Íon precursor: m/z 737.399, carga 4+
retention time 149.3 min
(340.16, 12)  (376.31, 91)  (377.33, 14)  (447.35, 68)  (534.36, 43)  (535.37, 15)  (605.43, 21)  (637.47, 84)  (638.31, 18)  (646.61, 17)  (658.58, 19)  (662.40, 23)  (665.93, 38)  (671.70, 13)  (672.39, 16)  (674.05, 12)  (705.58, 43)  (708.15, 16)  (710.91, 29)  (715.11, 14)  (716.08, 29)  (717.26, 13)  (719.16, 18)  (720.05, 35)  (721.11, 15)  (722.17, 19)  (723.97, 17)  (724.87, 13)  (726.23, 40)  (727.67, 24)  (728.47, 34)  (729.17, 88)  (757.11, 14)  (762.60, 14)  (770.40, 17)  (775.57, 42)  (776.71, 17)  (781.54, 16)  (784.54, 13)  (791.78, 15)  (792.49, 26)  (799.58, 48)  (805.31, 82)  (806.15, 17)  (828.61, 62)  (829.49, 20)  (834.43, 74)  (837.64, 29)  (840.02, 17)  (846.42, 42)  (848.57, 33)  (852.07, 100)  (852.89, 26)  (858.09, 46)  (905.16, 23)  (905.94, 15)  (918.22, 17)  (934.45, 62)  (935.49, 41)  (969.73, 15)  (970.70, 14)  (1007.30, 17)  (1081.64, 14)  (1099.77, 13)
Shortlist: {"(+229.16)-QFIDSNPNQPLVILEMESGASAK(+229.16)": "90%"}
Modified residues: a TMT 6/10/11-plex tag on the N-terminus and a TMT 6/10/11-plex tag on K23 | Elemental formula: C124[13C]8H214N30[15N]2O41S | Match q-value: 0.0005 | Species: Homo sapiens
Peak identities:
376.31,y1 +K(+229.16)
447.35,y2 +A
534.36,y3 +S
605.43,y4 +A
662.40,y5 +G
837.64,y14²⁺
1007.30,y17²⁺ +PNQ
934.45,b6
848.57,b13²⁺
905.16,b14²⁺ +L
969.73,b15²⁺ +E
1099.77,b17²⁺ +ME
377.33,y1 13C
535.37,y3 13C
935.49,b6 13C

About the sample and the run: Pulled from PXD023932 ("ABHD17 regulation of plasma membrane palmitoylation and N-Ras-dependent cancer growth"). Species sampled: Homo sapiens. Recorded for this sample: strain: OCI-AML3; material: cells. Protease for the digest: trypsin. Fragmented using CID. Fragment masses are of low resolution, good to about 0.5 m/z.